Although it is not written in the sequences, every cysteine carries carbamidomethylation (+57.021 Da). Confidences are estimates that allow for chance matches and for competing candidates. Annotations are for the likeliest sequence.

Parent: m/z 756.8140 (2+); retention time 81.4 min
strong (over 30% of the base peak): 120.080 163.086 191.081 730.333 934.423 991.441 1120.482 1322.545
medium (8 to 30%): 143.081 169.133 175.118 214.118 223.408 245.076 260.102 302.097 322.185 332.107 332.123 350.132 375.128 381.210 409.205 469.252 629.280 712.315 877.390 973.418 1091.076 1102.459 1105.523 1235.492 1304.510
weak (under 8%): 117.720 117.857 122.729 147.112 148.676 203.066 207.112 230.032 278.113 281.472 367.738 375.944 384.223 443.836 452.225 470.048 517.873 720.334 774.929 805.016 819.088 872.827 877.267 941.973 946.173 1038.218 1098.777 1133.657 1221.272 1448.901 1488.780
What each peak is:
m/z 175.118: y1 +R
m/z 322.185: y2 +F
m/z 469.252: y3 +F
m/z 629.280: y4 +C
m/z 730.333: y5 +T
m/z 877.390: y6 +F
m/z 934.423: y7 +G
m/z 991.441: y8 +G
m/z 1120.482: y9 +E
m/z 1235.492: y10 +D
m/z 1322.545: y11 +S
m/z 191.081: b1 +[Carbamyl]-F
m/z 278.113: b2 +S
m/z 452.225: y3-NH3
m/z 712.315: y5-H2O
m/z 973.418: y8-H2O
m/z 1102.459: y9-H2O
m/z 260.102: b2-H2O
m/z 375.128: b3-H2O
m/z 163.086: a1
m/z 203.066: int. SD
m/z 245.076: int. DE
m/z 302.097: int. DEG
m/z 332.107: int. SDE
m/z 120.080: imm(F)
Sequence: [Carbamyl]-FSDEGGFTCFFR
Confidence: 99%
Competing matches: none
Mass error: -0.3 ppm
Matched intensity: 71%
Bonds covered: 11 of 11
Species: Homo sapiens
Neutral mass: 1511.613 Da

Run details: The sample originates from Homo sapiens. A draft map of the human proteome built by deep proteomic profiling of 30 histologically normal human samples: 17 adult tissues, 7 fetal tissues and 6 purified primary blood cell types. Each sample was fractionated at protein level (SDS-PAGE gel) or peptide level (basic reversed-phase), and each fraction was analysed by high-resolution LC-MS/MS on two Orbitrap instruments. The sample: clinical group: histologically normal; time: adult; material: spinal cord; extract: basic reversed-phase peptide fractionation; method: basic reversed-phase fractionation, LTQ Orbitrap Elite; fraction: 24. The proteins had been digested by trypsin. Fragment ions were generated by HCD.